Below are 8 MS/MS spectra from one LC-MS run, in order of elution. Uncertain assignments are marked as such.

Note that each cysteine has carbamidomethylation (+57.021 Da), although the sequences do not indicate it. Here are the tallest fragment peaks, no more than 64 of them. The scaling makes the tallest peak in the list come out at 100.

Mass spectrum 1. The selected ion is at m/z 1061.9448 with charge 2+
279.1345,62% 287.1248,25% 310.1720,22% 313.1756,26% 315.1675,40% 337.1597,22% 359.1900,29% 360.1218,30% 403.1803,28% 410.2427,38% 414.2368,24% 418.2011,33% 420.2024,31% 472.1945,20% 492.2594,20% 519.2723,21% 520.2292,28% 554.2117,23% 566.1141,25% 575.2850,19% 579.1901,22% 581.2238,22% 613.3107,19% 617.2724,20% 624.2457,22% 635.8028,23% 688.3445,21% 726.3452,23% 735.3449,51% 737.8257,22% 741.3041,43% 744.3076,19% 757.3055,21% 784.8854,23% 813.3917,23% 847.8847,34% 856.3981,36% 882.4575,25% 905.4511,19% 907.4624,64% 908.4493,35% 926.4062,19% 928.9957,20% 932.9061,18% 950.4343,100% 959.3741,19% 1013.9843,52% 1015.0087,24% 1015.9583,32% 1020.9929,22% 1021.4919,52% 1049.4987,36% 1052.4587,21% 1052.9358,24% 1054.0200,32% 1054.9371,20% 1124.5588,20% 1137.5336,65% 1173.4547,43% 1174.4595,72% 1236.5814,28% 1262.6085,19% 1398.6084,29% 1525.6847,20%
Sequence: DN(-nh3)FQDNGNWVSQSVMDQR (prob. 30%)
Ions assigned:
279.1345,62%[n/a] 287.1248,25%[n/a] 310.1720,22%[n/a] 313.1756,26%[n/a] 315.1675,40%[n/a] 337.1597,22%[n/a] 359.1900,29%[n/a] 360.1218,30%[b3] 403.1803,28%[n/a] 410.2427,38%[n/a] 414.2368,24%[n/a] 418.2011,33%[y3] 420.2024,31%[n/a] 472.1945,20%[n/a] 492.2594,20%[n/a] 519.2723,21%[n/a] 520.2292,28%[n/a] 554.2117,23%[n/a] 566.1141,25%[n/a] 575.2850,19%[n/a] 579.1901,22%[n/a] 581.2238,22%[n/a] 613.3107,19%[n/a] 617.2724,20%[n/a] 624.2457,22%[n/a] 635.8028,23%[n/a] 688.3445,21%[n/a] 726.3452,23%[n/a] 735.3449,51%[y6] 737.8257,22%[n/a] 741.3041,43%[n/a] 744.3076,19%[n/a] 757.3055,21%[n/a] 784.8854,23%[n/a] 813.3917,23%[n/a] 847.8847,34%[n/a] 856.3981,36%[n/a] 882.4575,25%[n/a] 905.4511,19%[n/a] 907.4624,64%[n/a] 908.4493,35%[n/a] 926.4062,19%[n/a] 928.9957,20%[n/a] 932.9061,18%[n/a] 950.4343,100%[y8] 959.3741,19%[n/a] 1013.9843,52%[n/a] 1015.0087,24%[n/a] 1015.9583,32%[n/a] 1020.9929,22%[n/a] 1021.4919,52%[n/a] 1049.4987,36%[y9] 1052.4587,21%[n/a] 1052.9358,24%[prec-H2O 2+] 1054.0200,32%[n/a] 1054.9371,20%[n/a] 1124.5588,20%[n/a] 1137.5336,65%[n/a] 1173.4547,43%[b10] 1174.4595,72%[n/a] 1236.5814,28%[n/a] 1262.6085,19%[n/a] 1398.6084,29%[n/a] 1525.6847,20%[n/a]

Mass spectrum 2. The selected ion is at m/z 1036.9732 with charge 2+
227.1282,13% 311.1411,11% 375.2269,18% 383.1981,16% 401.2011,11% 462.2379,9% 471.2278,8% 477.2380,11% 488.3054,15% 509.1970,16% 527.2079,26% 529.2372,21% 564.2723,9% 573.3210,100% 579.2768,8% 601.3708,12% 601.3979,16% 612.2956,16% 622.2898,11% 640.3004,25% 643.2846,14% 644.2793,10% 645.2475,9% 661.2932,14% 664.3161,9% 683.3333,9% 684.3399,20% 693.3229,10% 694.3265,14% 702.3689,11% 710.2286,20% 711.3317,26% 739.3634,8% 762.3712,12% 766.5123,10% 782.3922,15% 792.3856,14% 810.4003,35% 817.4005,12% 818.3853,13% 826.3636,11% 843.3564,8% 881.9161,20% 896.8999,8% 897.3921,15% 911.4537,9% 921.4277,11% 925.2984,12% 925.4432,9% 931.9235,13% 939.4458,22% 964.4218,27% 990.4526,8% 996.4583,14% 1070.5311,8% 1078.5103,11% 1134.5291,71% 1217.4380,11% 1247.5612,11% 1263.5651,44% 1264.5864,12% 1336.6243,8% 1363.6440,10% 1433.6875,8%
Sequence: FYSELADEGLMDEPSLEK (prob. 40%)
Ions assigned:
227.1282,13%[n/a] 311.1411,11%[b2] 375.2269,18%[n/a] 383.1981,16%[n/a] 401.2011,11%[int(SELA)] 462.2379,9%[n/a] 471.2278,8%[n/a] 477.2380,11%[n/a] 488.3054,15%[n/a] 509.1970,16%[b4-H2O] 527.2079,26%[b4] 529.2372,21%[n/a] 564.2723,9%[n/a] 573.3210,100%[y5] 579.2768,8%[n/a] 601.3708,12%[n/a] 601.3979,16%[n/a] 612.2956,16%[n/a] 622.2898,11%[b5-H2O] 640.3004,25%[b5] 643.2846,14%[n/a] 644.2793,10%[n/a] 645.2475,9%[n/a] 661.2932,14%[n/a] 664.3161,9%[n/a] 683.3333,9%[n/a] 684.3399,20%[n/a] 693.3229,10%[b6-H2O] 694.3265,14%[n/a] 702.3689,11%[y6] 710.2286,20%[n/a] 711.3317,26%[b6] 739.3634,8%[n/a] 762.3712,12%[n/a] 766.5123,10%[n/a] 782.3922,15%[n/a] 792.3856,14%[n/a] 810.4003,35%[n/a] 817.4005,12%[y7] 818.3853,13%[n/a] 826.3636,11%[b7] 843.3564,8%[n/a] 881.9161,20%[y16 2+] 896.8999,8%[n/a] 897.3921,15%[n/a] 911.4537,9%[n/a] 921.4277,11%[n/a] 925.2984,12%[n/a] 925.4432,9%[n/a] 931.9235,13%[n/a] 939.4458,22%[n/a] 964.4218,27%[n/a] 990.4526,8%[n/a] 996.4583,14%[n/a] 1070.5311,8%[n/a] 1078.5103,11%[n/a] 1134.5291,71%[n/a] 1217.4380,11%[n/a] 1247.5612,11%[y11] 1263.5651,44%[n/a] 1264.5864,12%[n/a] 1336.6243,8%[n/a] 1363.6440,10%[n/a] 1433.6875,8%[n/a]

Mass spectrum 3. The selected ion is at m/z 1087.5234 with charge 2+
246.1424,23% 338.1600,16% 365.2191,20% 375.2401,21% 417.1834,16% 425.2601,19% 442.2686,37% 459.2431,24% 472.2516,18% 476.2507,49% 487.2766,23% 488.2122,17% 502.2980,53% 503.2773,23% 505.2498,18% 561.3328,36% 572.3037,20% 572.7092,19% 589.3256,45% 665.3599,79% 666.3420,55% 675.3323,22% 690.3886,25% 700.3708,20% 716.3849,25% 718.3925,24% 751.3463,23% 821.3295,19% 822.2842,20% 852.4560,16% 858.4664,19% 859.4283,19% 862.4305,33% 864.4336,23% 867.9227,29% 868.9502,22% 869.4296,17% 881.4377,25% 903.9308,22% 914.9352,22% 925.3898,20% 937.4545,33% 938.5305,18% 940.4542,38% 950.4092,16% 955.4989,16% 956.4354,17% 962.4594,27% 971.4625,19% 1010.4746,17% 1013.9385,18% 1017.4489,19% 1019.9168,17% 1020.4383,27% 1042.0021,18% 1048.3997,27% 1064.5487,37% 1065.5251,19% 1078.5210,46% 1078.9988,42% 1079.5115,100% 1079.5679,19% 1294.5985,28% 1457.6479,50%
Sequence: FSLQLQYN(deam)DGAGDVYQNIK (prob. 15%) / FSLQLQYNDGAGDVYQN(deam)IK (prob. 10%) / FSLQLQYNDGAGDVYQ(deam)NIK (prob. 10%)
Localization is not certain.
Ions assigned for the leading candidate:
246.1424,23%[n/a] 338.1600,16%[n/a] 365.2191,20%[n/a] 375.2401,21%[n/a] 417.1834,16%[n/a] 425.2601,19%[n/a] 442.2686,37%[int(SLQL)] 459.2431,24%[n/a] 472.2516,18%[n/a] 476.2507,49%[b4] 487.2766,23%[n/a] 488.2122,17%[n/a] 502.2980,53%[y4] 503.2773,23%[n/a] 505.2498,18%[n/a] 561.3328,36%[n/a] 572.3037,20%[b5-NH3] 572.7092,19%[n/a] 589.3256,45%[b5] 665.3599,79%[y5] 666.3420,55%[n/a] 675.3323,22%[n/a] 690.3886,25%[n/a] 700.3708,20%[b6-NH3] 716.3849,25%[n/a] 718.3925,24%[n/a] 751.3463,23%[n/a] 821.3295,19%[n/a] 822.2842,20%[n/a] 852.4560,16%[n/a] 858.4664,19%[n/a] 859.4283,19%[n/a] 862.4305,33%[b7-H2O] 864.4336,23%[n/a] 867.9227,29%[n/a] 868.9502,22%[n/a] 869.4296,17%[n/a] 881.4377,25%[n/a] 903.9308,22%[n/a] 914.9352,22%[n/a] 925.3898,20%[n/a] 937.4545,33%[n/a] 938.5305,18%[n/a] 940.4542,38%[n/a] 950.4092,16%[n/a] 955.4989,16%[n/a] 956.4354,17%[n/a] 962.4594,27%[n/a] 971.4625,19%[n/a] 1010.4746,17%[n/a] 1013.9385,18%[n/a] 1017.4489,19%[n/a] 1019.9168,17%[n/a] 1020.4383,27%[n/a] 1042.0021,18%[n/a] 1048.3997,27%[n/a] 1064.5487,37%[y10] 1065.5251,19%[n/a] 1078.5210,46%[prec-H2O 2+] 1078.9988,42%[prec-NH3 2+] 1079.5115,100%[n/a] 1079.5679,19%[n/a] 1294.5985,28%[y12] 1457.6479,50%[y13]

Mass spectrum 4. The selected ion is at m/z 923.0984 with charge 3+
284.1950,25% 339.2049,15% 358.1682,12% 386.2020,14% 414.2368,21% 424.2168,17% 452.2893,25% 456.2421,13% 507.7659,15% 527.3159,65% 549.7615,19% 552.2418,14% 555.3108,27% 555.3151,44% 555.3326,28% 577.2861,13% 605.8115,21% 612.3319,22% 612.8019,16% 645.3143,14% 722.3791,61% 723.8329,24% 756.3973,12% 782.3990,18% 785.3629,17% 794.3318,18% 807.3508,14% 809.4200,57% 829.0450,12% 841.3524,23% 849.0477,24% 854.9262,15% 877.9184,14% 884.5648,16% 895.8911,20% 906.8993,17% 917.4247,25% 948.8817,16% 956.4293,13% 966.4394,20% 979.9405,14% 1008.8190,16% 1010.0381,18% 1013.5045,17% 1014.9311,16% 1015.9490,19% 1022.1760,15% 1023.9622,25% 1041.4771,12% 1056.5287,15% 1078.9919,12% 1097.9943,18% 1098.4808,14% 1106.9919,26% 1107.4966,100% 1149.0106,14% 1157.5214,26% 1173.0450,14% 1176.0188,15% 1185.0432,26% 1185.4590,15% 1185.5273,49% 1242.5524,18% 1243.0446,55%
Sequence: GLLDGVGMQSHINADMN(deam)GFSGIQNYK (prob. 65%) / GLLDGVGMQSHIN(deam)ADMNGFSGIQNYK (prob. 15%)
Localization is not certain.
Ions assigned for the leading candidate:
284.1950,25%[b3] 339.2049,15%[n/a] 358.1682,12%[n/a] 386.2020,14%[int(SGIQ)] 414.2368,21%[n/a] 424.2168,17%[y3] 452.2893,25%[n/a] 456.2421,13%[b5] 507.7659,15%[n/a] 527.3159,65%[a6] 549.7615,19%[n/a] 552.2418,14%[n/a] 555.3108,27%[n/a] 555.3151,44%[b6] 555.3326,28%[n/a] 577.2861,13%[n/a] 605.8115,21%[n/a] 612.3319,22%[b7] 612.8019,16%[n/a] 645.3143,14%[n/a] 722.3791,61%[y6] 723.8329,24%[n/a] 756.3973,12%[n/a] 782.3990,18%[n/a] 785.3629,17%[n/a] 794.3318,18%[n/a] 807.3508,14%[n/a] 809.4200,57%[y7] 829.0450,12%[n/a] 841.3524,23%[n/a] 849.0477,24%[n/a] 854.9262,15%[n/a] 877.9184,14%[n/a] 884.5648,16%[n/a] 895.8911,20%[n/a] 906.8993,17%[n/a] 917.4247,25%[prec-NH3 3+] 948.8817,16%[n/a] 956.4293,13%[n/a] 966.4394,20%[n/a] 979.9405,14%[b19 2+] 1008.8190,16%[n/a] 1010.0381,18%[n/a] 1013.5045,17%[y9] 1014.9311,16%[b20-NH3 2+] 1015.9490,19%[n/a] 1022.1760,15%[n/a] 1023.9622,25%[n/a] 1041.4771,12%[n/a] 1056.5287,15%[n/a] 1078.9919,12%[n/a] 1097.9943,18%[y20-H2O 2+] 1098.4808,14%[y20-NH3 2+] 1106.9919,26%[y20 2+] 1107.4966,100%[n/a] 1149.0106,14%[n/a] 1157.5214,26%[n/a] 1173.0450,14%[n/a] 1176.0188,15%[y22-H2O 2+] 1185.0432,26%[y22 2+] 1185.4590,15%[n/a] 1185.5273,49%[n/a] 1242.5524,18%[y23 2+] 1243.0446,55%[n/a]

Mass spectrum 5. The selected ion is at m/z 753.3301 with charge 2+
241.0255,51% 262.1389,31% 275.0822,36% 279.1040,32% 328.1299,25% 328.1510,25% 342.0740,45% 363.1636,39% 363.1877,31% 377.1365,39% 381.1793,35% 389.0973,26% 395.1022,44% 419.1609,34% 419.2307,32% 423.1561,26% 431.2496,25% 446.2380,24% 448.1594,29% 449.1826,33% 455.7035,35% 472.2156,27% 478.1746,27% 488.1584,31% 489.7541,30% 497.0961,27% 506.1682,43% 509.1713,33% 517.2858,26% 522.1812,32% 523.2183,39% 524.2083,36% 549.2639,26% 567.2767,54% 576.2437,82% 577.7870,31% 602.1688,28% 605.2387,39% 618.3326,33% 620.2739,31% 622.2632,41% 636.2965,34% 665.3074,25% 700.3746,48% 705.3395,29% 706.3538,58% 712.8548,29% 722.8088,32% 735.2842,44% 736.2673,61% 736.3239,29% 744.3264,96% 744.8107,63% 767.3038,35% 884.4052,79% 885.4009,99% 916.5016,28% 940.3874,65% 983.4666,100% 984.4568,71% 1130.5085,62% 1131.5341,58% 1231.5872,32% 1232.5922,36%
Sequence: CNTFVMWGFTDK (prob. 99%)
Ions assigned:
241.0255,51%[n/a] 262.1389,31%[y2] 275.0822,36%[b2] 279.1040,32%[n/a] 328.1299,25%[n/a] 328.1510,25%[n/a] 342.0740,45%[n/a] 363.1636,39%[int(NTF)] 363.1877,31%[y3] 377.1365,39%[n/a] 381.1793,35%[n/a] 389.0973,26%[n/a] 395.1022,44%[n/a] 419.1609,34%[n/a] 419.2307,32%[n/a] 423.1561,26%[n/a] 431.2496,25%[n/a] 446.2380,24%[n/a] 448.1594,29%[n/a] 449.1826,33%[n/a] 455.7035,35%[n/a] 472.2156,27%[n/a] 478.1746,27%[n/a] 488.1584,31%[n/a] 489.7541,30%[n/a] 497.0961,27%[n/a] 506.1682,43%[b4-NH3] 509.1713,33%[n/a] 517.2858,26%[n/a] 522.1812,32%[n/a] 523.2183,39%[n/a] 524.2083,36%[n/a] 549.2639,26%[y5-H2O] 567.2767,54%[y5] 576.2437,82%[n/a] 577.7870,31%[n/a] 602.1688,28%[n/a] 605.2387,39%[b5-NH3] 618.3326,33%[n/a] 620.2739,31%[n/a] 622.2632,41%[b5] 636.2965,34%[n/a] 665.3074,25%[n/a] 700.3746,48%[n/a] 705.3395,29%[n/a] 706.3538,58%[n/a] 712.8548,29%[n/a] 722.8088,32%[n/a] 735.2842,44%[b6-H2O] 736.2673,61%[b6-NH3] 736.3239,29%[y6-NH3] 744.3264,96%[prec-H2O 2+] 744.8107,63%[prec-NH3 2+] 767.3038,35%[n/a] 884.4052,79%[y7] 885.4009,99%[n/a] 916.5016,28%[n/a] 940.3874,65%[n/a] 983.4666,100%[y8] 984.4568,71%[n/a] 1130.5085,62%[n/a] 1131.5341,58%[n/a] 1231.5872,32%[y10] 1232.5922,36%[y10 isotope]

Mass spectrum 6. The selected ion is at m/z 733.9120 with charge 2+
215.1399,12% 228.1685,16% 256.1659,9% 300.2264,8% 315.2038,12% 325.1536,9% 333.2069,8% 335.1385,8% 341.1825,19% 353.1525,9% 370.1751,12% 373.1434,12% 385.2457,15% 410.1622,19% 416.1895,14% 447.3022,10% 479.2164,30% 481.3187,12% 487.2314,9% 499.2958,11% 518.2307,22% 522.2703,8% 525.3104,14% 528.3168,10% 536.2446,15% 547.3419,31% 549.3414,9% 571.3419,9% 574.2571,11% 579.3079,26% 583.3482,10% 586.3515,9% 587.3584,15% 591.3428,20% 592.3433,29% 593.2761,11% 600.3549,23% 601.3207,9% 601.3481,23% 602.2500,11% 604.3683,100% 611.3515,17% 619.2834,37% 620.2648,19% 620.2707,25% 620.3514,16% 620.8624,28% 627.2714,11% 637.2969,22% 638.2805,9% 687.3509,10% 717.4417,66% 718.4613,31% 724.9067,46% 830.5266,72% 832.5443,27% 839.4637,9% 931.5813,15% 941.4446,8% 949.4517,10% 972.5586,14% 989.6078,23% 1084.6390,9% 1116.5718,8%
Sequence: LN(-nh3)GPNGTLIGTLSVK (prob. 45%) / LNGPN(-nh3)GTLIGTLSVK (prob. 20%)
Localization is not certain.
Ions assigned for the leading candidate:
215.1399,12%[int(TL)] 228.1685,16%[y2-H2O] 256.1659,9%[n/a] 300.2264,8%[n/a] 315.2038,12%[y3-H2O] 325.1536,9%[n/a] 333.2069,8%[y3] 335.1385,8%[n/a] 341.1825,19%[n/a] 353.1525,9%[n/a] 370.1751,12%[n/a] 373.1434,12%[n/a] 385.2457,15%[int(GTLI)] 410.1622,19%[n/a] 416.1895,14%[n/a] 447.3022,10%[n/a] 479.2164,30%[b5] 481.3187,12%[n/a] 487.2314,9%[n/a] 499.2958,11%[n/a] 518.2307,22%[b6-H2O] 522.2703,8%[n/a] 525.3104,14%[n/a] 528.3168,10%[n/a] 536.2446,15%[b6] 547.3419,31%[y5] 549.3414,9%[n/a] 571.3419,9%[n/a] 574.2571,11%[n/a] 579.3079,26%[n/a] 583.3482,10%[n/a] 586.3515,9%[y6-H2O] 587.3584,15%[n/a] 591.3428,20%[y12-H2O 2+] 592.3433,29%[n/a] 593.2761,11%[n/a] 600.3549,23%[y12 2+] 601.3207,9%[n/a] 601.3481,23%[n/a] 602.2500,11%[n/a] 604.3683,100%[y6] 611.3515,17%[n/a] 619.2834,37%[b7-H2O] 620.2648,19%[b7-NH3] 620.2707,25%[n/a] 620.3514,16%[y13-NH3 2+] 620.8624,28%[n/a] 627.2714,11%[n/a] 637.2969,22%[b7] 638.2805,9%[n/a] 687.3509,10%[n/a] 717.4417,66%[y7] 718.4613,31%[n/a] 724.9067,46%[prec-H2O 2+] 830.5266,72%[y8] 832.5443,27%[n/a] 839.4637,9%[n/a] 931.5813,15%[y9] 941.4446,8%[n/a] 949.4517,10%[n/a] 972.5586,14%[n/a] 989.6078,23%[n/a] 1084.6390,9%[y11-H2O] 1116.5718,8%[n/a]

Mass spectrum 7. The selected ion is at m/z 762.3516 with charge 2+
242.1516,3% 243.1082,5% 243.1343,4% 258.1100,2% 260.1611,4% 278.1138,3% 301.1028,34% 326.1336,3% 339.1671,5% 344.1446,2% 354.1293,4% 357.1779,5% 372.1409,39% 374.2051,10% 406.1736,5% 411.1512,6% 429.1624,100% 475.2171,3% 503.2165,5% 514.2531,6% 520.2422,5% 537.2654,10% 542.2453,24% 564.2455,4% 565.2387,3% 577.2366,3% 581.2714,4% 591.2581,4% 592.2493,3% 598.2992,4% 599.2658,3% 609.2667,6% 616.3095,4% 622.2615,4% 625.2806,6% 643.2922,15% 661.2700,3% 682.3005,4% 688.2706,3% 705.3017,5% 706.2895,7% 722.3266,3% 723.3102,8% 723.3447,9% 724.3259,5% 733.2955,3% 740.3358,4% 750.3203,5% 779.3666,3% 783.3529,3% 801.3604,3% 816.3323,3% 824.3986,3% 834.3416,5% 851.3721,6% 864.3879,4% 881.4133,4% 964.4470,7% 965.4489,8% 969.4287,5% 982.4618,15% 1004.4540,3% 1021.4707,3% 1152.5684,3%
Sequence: no confident match

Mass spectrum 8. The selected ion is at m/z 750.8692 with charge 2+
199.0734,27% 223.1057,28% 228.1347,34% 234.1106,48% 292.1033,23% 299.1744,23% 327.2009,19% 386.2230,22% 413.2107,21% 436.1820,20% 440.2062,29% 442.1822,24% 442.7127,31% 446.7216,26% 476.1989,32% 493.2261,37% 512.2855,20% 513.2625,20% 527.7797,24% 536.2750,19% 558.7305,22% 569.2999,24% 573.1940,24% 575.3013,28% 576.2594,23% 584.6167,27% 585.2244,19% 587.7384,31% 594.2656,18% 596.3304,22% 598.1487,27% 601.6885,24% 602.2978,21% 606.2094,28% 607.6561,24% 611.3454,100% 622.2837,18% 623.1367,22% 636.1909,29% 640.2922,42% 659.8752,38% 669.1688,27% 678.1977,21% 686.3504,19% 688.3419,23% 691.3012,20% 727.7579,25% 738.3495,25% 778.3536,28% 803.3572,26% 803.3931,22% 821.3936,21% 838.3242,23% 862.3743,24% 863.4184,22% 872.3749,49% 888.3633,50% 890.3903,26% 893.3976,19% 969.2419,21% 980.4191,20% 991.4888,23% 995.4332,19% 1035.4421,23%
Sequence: GQVVNISYFSTATN (prob. 65%)
Ions assigned:
199.0734,27%[n/a] 223.1057,28%[n/a] 228.1347,34%[n/a] 234.1106,48%[y2] 292.1033,23%[n/a] 299.1744,23%[n/a] 327.2009,19%[int(QVV)] 386.2230,22%[n/a] 413.2107,21%[n/a] 436.1820,20%[n/a] 440.2062,29%[n/a] 442.1822,24%[n/a] 442.7127,31%[n/a] 446.7216,26%[n/a] 476.1989,32%[y5-NH3] 493.2261,37%[y5] 512.2855,20%[n/a] 513.2625,20%[n/a] 527.7797,24%[n/a] 536.2750,19%[n/a] 558.7305,22%[n/a] 569.2999,24%[n/a] 573.1940,24%[n/a] 575.3013,28%[n/a] 576.2594,23%[n/a] 584.6167,27%[n/a] 585.2244,19%[n/a] 587.7384,31%[n/a] 594.2656,18%[n/a] 596.3304,22%[n/a] 598.1487,27%[n/a] 601.6885,24%[n/a] 602.2978,21%[n/a] 606.2094,28%[n/a] 607.6561,24%[n/a] 611.3454,100%[b6] 622.2837,18%[y6-H2O] 623.1367,22%[n/a] 636.1909,29%[n/a] 640.2922,42%[y6] 659.8752,38%[n/a] 669.1688,27%[n/a] 678.1977,21%[n/a] 686.3504,19%[n/a] 688.3419,23%[n/a] 691.3012,20%[n/a] 727.7579,25%[n/a] 738.3495,25%[n/a] 778.3536,28%[n/a] 803.3572,26%[y7] 803.3931,22%[n/a] 821.3936,21%[n/a] 838.3242,23%[n/a] 862.3743,24%[n/a] 863.4184,22%[n/a] 872.3749,49%[y8-H2O] 888.3633,50%[n/a] 890.3903,26%[y8] 893.3976,19%[n/a] 969.2419,21%[n/a] 980.4191,20%[n/a] 991.4888,23%[b9-NH3] 995.4332,19%[n/a] 1035.4421,23%[n/a]

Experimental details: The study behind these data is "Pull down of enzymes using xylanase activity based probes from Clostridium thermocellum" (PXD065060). Derived from Acetivibrio thermocellus DSM 2360. Experimental condition: strain: DSM 2360; material: secretome; medium: MTC medium with cellobiose. Digest: trypsin. Recorded on timsTOF HT.